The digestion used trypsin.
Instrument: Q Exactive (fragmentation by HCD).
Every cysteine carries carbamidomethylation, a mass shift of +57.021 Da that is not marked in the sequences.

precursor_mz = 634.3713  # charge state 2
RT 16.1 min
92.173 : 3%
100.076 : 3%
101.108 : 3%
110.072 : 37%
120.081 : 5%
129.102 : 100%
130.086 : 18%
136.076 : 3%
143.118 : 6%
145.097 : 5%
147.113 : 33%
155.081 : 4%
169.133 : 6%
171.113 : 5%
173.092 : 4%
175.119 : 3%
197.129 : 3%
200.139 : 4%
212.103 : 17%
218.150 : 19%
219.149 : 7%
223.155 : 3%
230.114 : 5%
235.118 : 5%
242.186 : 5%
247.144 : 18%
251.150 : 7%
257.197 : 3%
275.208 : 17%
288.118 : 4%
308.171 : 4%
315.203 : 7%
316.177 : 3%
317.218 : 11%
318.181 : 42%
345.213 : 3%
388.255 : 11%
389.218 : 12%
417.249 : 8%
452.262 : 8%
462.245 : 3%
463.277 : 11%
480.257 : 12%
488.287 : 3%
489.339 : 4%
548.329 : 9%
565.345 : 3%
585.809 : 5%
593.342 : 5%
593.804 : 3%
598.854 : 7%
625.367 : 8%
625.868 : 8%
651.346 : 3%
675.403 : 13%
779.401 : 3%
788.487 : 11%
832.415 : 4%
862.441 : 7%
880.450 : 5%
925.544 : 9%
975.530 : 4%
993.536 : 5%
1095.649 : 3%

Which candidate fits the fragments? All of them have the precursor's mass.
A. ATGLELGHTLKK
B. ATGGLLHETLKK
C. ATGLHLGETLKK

C; ATGLHLGETLKK. The counts of b and y ions that match are 13 for A, 11 for B and 17 for C.

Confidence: secure
Fragment assignments: 101.108: K immonium; 110.072: H immonium; 129.102: y1-H2O; 130.086: y1-NH3; 143.118: internal GL-CO; 145.097: a2; 147.113: y1; 155.081: b2-H2O; 171.113: internal GL; 173.092: b2; 212.103: b3-H2O; 223.155: internal LH-CO; 230.114: b3; 242.186: internal LK; 251.150: internal LH; 257.197: y2-H2O; 275.208: y2; 288.118: internal GET; 308.171: internal GLH; 452.262: a5; 462.245: b5-H2O; 463.277: y8^2; 480.257: b5; 489.339: y4; 548.329: y10^2; 565.345: a6; 593.342: b6; 598.854: y11^2; 625.367: precursor-H2O^2; 625.868: precursor-H2O^2 isotope; 675.403: y6; 779.401: b8; 788.487: y7; 862.441: b9-H2O; 880.450: b9; 925.544: y8; 975.530: b10-H2O; 993.536: b10; 1095.649: y10